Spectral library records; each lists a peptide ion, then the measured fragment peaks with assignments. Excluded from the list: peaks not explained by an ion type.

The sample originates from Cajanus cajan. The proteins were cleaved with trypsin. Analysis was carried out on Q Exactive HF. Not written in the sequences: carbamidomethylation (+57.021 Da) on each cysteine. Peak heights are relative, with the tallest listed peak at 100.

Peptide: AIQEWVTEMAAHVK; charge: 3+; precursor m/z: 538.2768
130.086	8	y1-NH3+
147.113	10	y1+
157.133	100	a2+
159.092	50	Imm-W
185.129	17	b2+
203.103	9	int. TE-CO
209.103	10	int. AH
209.140	11	int. HV-CO
213.087	13	int. TE-H2O
230.114	13	int. QE-CO
231.098	6	int. TE
237.135	19	int. HV
240.098	19	int. QE-H2O
242.150	6	int. IQ
246.181	9	y2+
258.108	28	int. QE
280.140	18	int. AAH
288.134	9	int. EW-CO
298.119	8	int. EW-H2O
308.172	8	int. AHV
313.187	7	b3+
316.130	6	int. EW
379.209	10	int. AAHV
383.239	28	y3+
411.180	12	int. MAAH
426.178	9	int. QEW-H2O
442.229	8	b4+
444.188	16	int. QEW
454.278	21	y4+
525.314	28	y5+
656.355	40	y6+
705.847	6	y12-H2O++
767.384	8	y7-H2O+
785.396	27	y7+
868.434	6	y8-H2O+
886.446	77	y8+
985.513	21	y9+
1171.593	18	y10+
ID confidence: 0.99

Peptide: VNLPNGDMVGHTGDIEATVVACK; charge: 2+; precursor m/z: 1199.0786
133.043	10	Imm-C(cam)
214.118	100	b2+
232.075	15	int. AC
269.123	10	int. PNG
289.132	10	y2-H2O+
307.144	97	y2+
327.203	18	b3+
378.180	90	y3+
384.151	48	int. PNGD
477.249	63	y4+
576.315	16	y5+
614.260	12	int. PNGDMV
748.402	16	y7+
844.406	12	y16++
990.527	14	y9+
1035.983	18	y20++
1134.535	12	b11+
1162.569	18	y11+
1190.569	11	precursor-NH3++
1263.622	38	y12+
1400.683	13	y13+
1401.684	14	y13+ iso1
1457.707	46	y14+
2019.965	11	b20+
ID confidence: 0.99

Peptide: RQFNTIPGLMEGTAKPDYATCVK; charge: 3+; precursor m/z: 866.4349
130.086	9	y1-NH3+
136.076	4	Imm-Y
147.113	10	y1+
155.081	9	int. PG
200.139	10	int. AK
213.087	3	int. PD
246.181	9	y2+
261.090	4	int. ME
268.165	11	int. IPG
324.166	4	b5++
376.150	6	int. PDY
399.206	4	int. PGLM
406.210	10	y3+
447.187	7	int. PDYA
507.258	11	y4+
514.288	4	b9++
528.249	12	int. PGLME
546.279	3	b4+
578.295	7	y5+
619.329	3	a5+
647.325	25	b5+
708.263	4	int. PDYATC
732.415	29	a6+
741.358	20	y6+
760.409	100	b6+
914.485	25	b8+
919.441	7	y17++
935.429	6	y8-H2O+
953.439	94	y8+
999.571	12	a9+
1027.566	29	b9+
1081.531	12	y9+
1130.610	6	a10+
1152.566	10	y10+
1158.607	10	b10+
1253.618	3	y11+
1259.651	6	a11+
1287.649	11	b11+
1310.641	13	y12+
1344.663	3	b12+
1417.724	4	a13+
1439.682	7	y13+
1445.715	7	b13+
1488.757	11	a14+
1516.764	12	b14+
1517.755	12	b14+ iso1
ID confidence: 0.99

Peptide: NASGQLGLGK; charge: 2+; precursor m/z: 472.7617
130.086	78	y1-NH3+
147.113	100	y1+
158.092	79	a2+
169.061	21	b2-NH3+
186.088	38	b2+
186.124	8	y2-H2O+
204.134	52	y2+
273.119	12	b3+
317.218	8	y3+
357.212	11	y4-NH3+
374.240	52	y4+
487.323	39	y5+
672.403	41	y7+
759.436	78	y8+
ID confidence: 0.99